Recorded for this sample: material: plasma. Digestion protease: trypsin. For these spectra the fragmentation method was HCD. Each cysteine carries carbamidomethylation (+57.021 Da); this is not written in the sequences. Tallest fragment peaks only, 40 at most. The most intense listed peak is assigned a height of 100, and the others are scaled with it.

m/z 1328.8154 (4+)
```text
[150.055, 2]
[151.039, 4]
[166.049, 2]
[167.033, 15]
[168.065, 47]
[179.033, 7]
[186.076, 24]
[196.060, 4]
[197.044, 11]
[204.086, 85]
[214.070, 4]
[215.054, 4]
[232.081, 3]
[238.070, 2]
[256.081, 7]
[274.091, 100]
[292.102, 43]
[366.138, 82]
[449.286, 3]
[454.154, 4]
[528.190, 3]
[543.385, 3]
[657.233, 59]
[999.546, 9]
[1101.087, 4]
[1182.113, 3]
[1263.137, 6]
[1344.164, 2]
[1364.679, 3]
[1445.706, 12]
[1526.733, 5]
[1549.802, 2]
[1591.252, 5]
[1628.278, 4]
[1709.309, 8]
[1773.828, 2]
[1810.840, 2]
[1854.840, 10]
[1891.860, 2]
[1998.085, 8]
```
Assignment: no reliable match
Precursor neutral mass: 5311.232 Da